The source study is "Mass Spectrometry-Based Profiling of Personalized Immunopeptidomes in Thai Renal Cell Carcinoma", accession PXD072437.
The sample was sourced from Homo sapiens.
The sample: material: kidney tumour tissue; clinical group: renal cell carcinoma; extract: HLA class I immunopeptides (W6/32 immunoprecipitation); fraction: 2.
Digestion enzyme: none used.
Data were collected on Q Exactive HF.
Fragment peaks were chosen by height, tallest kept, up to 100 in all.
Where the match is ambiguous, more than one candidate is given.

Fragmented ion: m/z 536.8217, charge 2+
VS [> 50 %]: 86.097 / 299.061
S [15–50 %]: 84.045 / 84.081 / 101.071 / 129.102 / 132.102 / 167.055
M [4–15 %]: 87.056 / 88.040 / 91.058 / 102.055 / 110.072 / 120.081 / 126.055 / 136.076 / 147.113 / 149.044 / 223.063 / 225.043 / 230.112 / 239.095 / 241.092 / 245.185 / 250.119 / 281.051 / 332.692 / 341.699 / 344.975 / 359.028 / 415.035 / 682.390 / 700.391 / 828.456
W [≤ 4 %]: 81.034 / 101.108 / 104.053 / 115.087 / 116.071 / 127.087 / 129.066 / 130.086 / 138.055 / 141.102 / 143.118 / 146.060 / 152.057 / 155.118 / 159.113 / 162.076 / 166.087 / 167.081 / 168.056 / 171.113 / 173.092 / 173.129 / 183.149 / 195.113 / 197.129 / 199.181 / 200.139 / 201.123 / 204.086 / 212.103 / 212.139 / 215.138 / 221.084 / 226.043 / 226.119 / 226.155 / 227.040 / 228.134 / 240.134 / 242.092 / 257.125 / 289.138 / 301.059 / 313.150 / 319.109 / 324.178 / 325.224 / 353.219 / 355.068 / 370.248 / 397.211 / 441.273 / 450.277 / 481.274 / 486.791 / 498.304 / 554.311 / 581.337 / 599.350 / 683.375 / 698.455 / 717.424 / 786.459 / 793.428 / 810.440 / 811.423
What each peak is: [(132.102, "y(1)"), (245.185, "y(2)"), (370.248, "b(3)"), (498.304, "b(4)"), (599.350, "b(5)"), (700.391, "b(6)"), (828.456, "b(7)"), (353.219, "b(3)-NH3"), (481.274, "b(4)-NH3"), (581.337, "b(5)-H2O"), (682.390, "b(6)-H2O"), (683.375, "b(6)-NH3"), (341.699, "b(6)-H2O++"), (810.440, "b(7)-H2O"), (811.423, "b(7)-NH3"), (101.108, "a(1)"), (84.045, "immonium Q-NH3"), (84.081, "immonium K-NH3"), (86.097, "immonium L/I"), (101.071, "immonium Q")]
Peptide call: KLQQTTQLI
Assignment confidence: 99%
Modifications: none; Monoisotopic mass: 1071.6288 Da; Share of listed intensity explained: 37%; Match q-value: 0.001; From protein: Gamma-taxilin (TXLNG, Q9NUQ3); Residues: 307-315; Species: Homo sapiens; Measured neutral mass: 1071.629 Da